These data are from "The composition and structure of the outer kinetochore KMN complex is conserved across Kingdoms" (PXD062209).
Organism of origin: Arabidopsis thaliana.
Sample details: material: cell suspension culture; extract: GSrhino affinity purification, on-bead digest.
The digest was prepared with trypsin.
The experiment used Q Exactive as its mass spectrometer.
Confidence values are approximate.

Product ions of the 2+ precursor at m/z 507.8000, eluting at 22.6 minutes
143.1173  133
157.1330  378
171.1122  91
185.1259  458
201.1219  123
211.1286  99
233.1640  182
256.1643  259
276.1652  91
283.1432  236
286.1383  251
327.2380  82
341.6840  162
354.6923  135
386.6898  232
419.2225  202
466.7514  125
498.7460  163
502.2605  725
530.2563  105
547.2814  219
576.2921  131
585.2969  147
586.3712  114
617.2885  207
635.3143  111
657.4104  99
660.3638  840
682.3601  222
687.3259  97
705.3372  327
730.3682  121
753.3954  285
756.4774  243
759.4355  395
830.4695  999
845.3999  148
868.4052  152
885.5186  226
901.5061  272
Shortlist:
1. LAAVLQNSAK	0.99
Elemental formula: C44H79N13O14
Precursor error: -1.5 ppm
Share of listed intensity explained: 47%
Bonds covered: 6 of 9
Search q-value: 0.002
Precursor neutral mass: 1013.585 Da
Specificity: one end was not made by the enzyme
Fragment matches:
* 143.12 = AV-CO internal
* 157.13 = a2
* 171.11 = AV internal
* 185.13 = b2
* 201.12 = y2-NH3
* 256.16 = b3
* 419.22 = y4
* 530.26 = y5-NH3
* 547.28 = y5
* 660.36 = y6
* 759.44 = y7
* 830.47 = y8
* 901.51 = y9